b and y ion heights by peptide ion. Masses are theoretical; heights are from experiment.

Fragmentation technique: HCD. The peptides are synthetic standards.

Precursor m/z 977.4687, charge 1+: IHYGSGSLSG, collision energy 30
251.150  1.000 [b2]
414.214  0.950 [b3]
420.209  0.040 [y5]
471.235  0.160 [b4]
558.267  0.130 [b5]
564.262  0.090 [y7]
615.289  0.130 [b6]
702.321  0.330 [b7]
727.326  0.460 [y8]
815.405  0.230 [b8]
864.385  0.460 [y9]
902.437  0.100 [b9]

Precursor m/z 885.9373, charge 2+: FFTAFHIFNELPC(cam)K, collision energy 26
147.113  0.040 [y1]
295.144  0.080 [b2]
307.143  0.050 [y2]
396.192  0.050 [b3]
404.196  1.000 [y3]
467.229  0.050 [b4]
517.280  0.160 [y4]
579.292  0.090 [y9^2]
652.826  0.100 [y10^2]
688.345  0.030 [y11^2]
738.869  0.200 [y12^2]
751.356  0.190 [b6]
760.366  0.080 [y6]
812.403  0.040 [y13^2]
812.884  0.040 [b13^2]
864.440  0.220 [b7]
907.434  0.180 [y7]
1011.509  0.100 [b8]
1020.518  0.160 [y8]
1125.552  0.050 [b9]
1157.577  0.240 [y9]
1254.594  0.180 [b10]
1304.646  0.090 [y10]
1367.678  0.390 [b11]

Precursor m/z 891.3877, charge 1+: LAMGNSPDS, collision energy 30
185.128  0.110 [b2]
221.077  0.050 [y2]
318.130  1.000 [y3]
373.190  0.060 [b4]
405.162  0.470 [y4]
574.265  0.290 [b6]
576.226  0.050 [y6]
707.266  0.200 [y7]

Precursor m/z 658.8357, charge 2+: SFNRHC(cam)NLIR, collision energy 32
175.119  1.000 [y1]
235.108  0.070 [b2]
288.203  0.050 [y2]
401.287  0.050 [y3]
406.713  0.080 [y6^2]
458.696  0.290 [b7^2]
505.252  0.200 [b4]
515.238  0.420 [b8^2]
515.330  0.060 [y4]
571.780  0.100 [b9^2]
642.311  0.200 [b5]
675.361  0.160 [y5]
812.420  0.400 [y6]
916.384  0.070 [b7]
1029.468  0.130 [b8]
1142.552  0.280 [b9]

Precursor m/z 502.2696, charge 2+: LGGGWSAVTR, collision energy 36
171.113  0.210 [b2]
175.119  0.140 [y1]
228.134  0.060 [b3]
276.167  0.070 [y2]
285.156  0.030 [b4]
375.235  0.090 [y3]
446.272  0.200 [y4]
533.304  0.740 [y5]
719.383  0.200 [y6]
776.405  0.150 [y7]
833.426  0.410 [y8]
890.448  1.000 [y9]

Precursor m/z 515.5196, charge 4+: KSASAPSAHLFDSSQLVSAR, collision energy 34
175.119  0.340 [y1]
216.134  0.040 [b2]
216.632  0.060 [y4^2]
246.156  0.100 [y2]
273.174  0.010 [y5^2]
287.171  0.020 [b3]
333.188  0.830 [y3]
374.203  0.030 [b4]
419.214  0.250 [b9^2]
432.257  1.000 [y4]
445.241  0.110 [b5]
475.756  0.190 [b10^2]
545.341  0.600 [y5]
549.291  0.090 [b11^2]
576.297  0.030 [b17^3]
606.804  0.290 [b12^2]
629.325  0.020 [b7]
650.320  0.190 [b13^2]
673.399  0.070 [y6]
693.836  0.140 [b14^2]
700.362  0.090 [b8]
757.865  0.120 [b15^2]
814.407  0.030 [b16^2]
837.421  0.070 [b9]
950.505  0.040 [b10]

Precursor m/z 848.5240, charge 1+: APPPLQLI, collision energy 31
169.097  0.160 [b2]
266.150  0.100 [b3]
363.203  0.030 [b4]
373.245  0.010 [y3]
476.287  0.070 [b5]
583.381  0.070 [y5]
604.345  0.140 [b6]
680.434  1.000 [y6]
717.429  0.130 [b7]
777.487  0.340 [y7]

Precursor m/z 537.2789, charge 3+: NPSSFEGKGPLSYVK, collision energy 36
147.113  0.860 [y1]
212.103  0.230 [b2]
246.181  0.290 [y2]
299.135  0.050 [b3]
353.710  0.190 [y6^2]
409.245  0.150 [y3]
446.269  0.110 [y8^2]
474.779  0.440 [y9^2]
496.277  0.490 [y4]
539.301  0.180 [y10^2]
609.361  0.210 [y5]
612.835  0.190 [y11^2]
656.351  0.180 [y12^2]
699.867  0.250 [y13^2]
706.413  0.350 [y6]
763.435  1.000 [y7]
891.530  0.050 [y8]
948.551  0.320 [y9]
1077.594  0.110 [y10]

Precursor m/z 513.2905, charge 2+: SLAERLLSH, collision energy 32
156.077  1.000 [y1]
201.123  0.240 [b2]
243.109  0.420 [y2]
272.160  0.040 [b3]
313.193  0.020 [y5^2]
356.193  0.040 [y3]
377.714  0.010 [y6^2]
413.233  0.150 [y7^2]
469.277  0.020 [y4]
469.775  0.140 [y8^2]
557.304  0.080 [b5]
625.378  0.050 [y5]
670.388  0.110 [b6]
754.421  0.090 [y6]
783.472  0.260 [b7]
825.458  0.450 [y7]
870.504  0.320 [b8]

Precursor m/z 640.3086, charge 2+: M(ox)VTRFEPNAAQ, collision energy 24
147.076  1.000 [y1]
218.114  0.410 [y2]
247.111  0.030 [b2]
289.151  0.050 [y3]
348.159  0.020 [b3]
390.689  0.010 [b6^2]
439.215  0.030 [b7^2]
496.237  0.380 [b8^2]
500.246  0.360 [y5]
504.260  0.020 [b4]
531.755  0.690 [b9^2]
567.274  0.230 [b10^2]
629.289  0.020 [y6]
651.328  0.040 [b5]
780.371  0.530 [b6]
877.424  0.030 [b7]
932.458  0.010 [y8]
991.467  0.120 [b8]
1033.506  0.050 [y9]
1062.504  0.380 [b9]
1132.575  0.040 [y10]
1133.541  0.770 [b10]

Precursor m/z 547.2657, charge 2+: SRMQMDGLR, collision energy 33
175.119  0.580 [y1]
244.140  0.110 [b2]
288.203  0.060 [y2]
345.224  1.000 [y3]
460.251  0.090 [y4]
503.239  0.080 [b4]
591.292  0.150 [y5]
634.280  0.050 [b5]
719.350  0.130 [y6]
749.307  0.860 [b6]
806.328  0.220 [b7]
850.391  0.350 [y7]
919.412  0.120 [b8]